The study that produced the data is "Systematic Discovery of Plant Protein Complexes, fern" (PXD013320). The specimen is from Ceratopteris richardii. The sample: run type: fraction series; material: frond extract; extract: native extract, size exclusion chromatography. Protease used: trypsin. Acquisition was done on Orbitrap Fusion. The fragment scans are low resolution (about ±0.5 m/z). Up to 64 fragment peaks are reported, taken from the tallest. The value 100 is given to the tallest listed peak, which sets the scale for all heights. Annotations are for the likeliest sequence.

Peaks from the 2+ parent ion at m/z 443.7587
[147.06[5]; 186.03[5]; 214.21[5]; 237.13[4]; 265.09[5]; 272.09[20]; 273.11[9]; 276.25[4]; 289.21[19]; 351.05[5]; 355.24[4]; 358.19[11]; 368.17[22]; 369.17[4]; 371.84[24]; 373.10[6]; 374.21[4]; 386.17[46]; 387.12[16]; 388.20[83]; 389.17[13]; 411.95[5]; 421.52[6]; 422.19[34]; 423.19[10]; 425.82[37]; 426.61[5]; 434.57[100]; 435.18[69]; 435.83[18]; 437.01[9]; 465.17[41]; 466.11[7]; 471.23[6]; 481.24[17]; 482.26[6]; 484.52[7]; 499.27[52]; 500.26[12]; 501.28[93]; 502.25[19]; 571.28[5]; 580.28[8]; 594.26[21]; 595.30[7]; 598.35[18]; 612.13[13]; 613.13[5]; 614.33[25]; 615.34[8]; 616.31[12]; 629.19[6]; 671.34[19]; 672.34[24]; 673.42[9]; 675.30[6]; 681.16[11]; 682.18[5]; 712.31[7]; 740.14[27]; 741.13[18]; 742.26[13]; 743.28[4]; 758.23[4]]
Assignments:
y2: 289.21
y3: 388.20
y4: 501.28
y5: 614.33
y6: 671.34
y7++: 371.84
b5: 386.17
b6: 499.27
b7: 598.35
b8: 712.31
y2-NH3: 272.09
b5-H2O: 368.17
b6-H2O: 481.24
b7-H2O: 580.28
a5: 358.19
a6: 471.23
parent-H2O++: 434.57
b5-H2O iso1: 369.17
b5 iso1: 387.12
y3 iso1: 389.17
b6-H2O iso1: 482.26
b6 iso1: 500.26
y4 iso1: 502.25
y5 iso1: 615.34
Likeliest peptide: GSAGLIVNR [0.99]
Calculated mass: 885.5032 Da | Mass error: -0.4 ppm | Share of listed intensity explained: 57% | Backbone bonds with an ion: 7 of 8 | Taxon: Ceratopteris richardii | Order not shown by the fragments: G1-S2